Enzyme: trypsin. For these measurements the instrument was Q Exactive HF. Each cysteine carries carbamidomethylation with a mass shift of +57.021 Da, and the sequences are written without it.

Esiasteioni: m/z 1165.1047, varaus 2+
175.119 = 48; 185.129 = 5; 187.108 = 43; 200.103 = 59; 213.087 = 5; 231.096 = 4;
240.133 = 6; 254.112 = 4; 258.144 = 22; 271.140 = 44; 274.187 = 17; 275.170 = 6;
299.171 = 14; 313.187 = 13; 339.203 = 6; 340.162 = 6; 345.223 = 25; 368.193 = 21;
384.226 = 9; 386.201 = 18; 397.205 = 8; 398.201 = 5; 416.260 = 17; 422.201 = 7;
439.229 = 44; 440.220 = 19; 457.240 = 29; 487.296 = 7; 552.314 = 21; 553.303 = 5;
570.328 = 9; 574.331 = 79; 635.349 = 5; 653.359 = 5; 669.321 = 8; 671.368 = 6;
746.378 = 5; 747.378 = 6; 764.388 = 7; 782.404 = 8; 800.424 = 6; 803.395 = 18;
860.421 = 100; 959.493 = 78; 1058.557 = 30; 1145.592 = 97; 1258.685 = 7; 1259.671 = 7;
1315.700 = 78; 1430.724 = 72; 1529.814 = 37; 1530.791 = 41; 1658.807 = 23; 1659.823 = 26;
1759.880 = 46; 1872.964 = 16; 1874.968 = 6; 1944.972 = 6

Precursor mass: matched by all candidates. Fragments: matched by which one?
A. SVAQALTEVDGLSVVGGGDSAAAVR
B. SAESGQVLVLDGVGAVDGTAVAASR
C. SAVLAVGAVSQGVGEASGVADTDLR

Option A, SVAQALTEVDGLSVVGGGDSAAAVR.

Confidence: 0.99
Annotation:
175.119: y1
185.129: int. AL
187.108: b2
200.103: int. AQ
213.087: int. TE-H2O
231.096: int. TE
240.133: b3-H2O
258.144: b3
271.140: int. AQA
274.187: y2
299.171: int. VAQ
313.187: int. QAL
345.223: y3
368.193: b4-H2O
384.226: int. AQAL
386.201: b4
416.260: y4
439.229: b5-H2O
440.220: b5-NH3
457.240: b5
487.296: y5
552.314: b6-H2O
553.303: b6-NH3
570.328: b6
574.331: y6
653.359: b7-H2O
671.368: b7
746.378: y8
782.404: b8-H2O
800.424: b8
803.395: y9
860.421: y10
959.493: y11
1058.557: y12
1145.592: y13
1258.685: y14
1315.700: y15
1430.724: y16
1529.814: y17
1658.807: y18
1659.823: y18 13C
1759.880: y19
1872.964: y20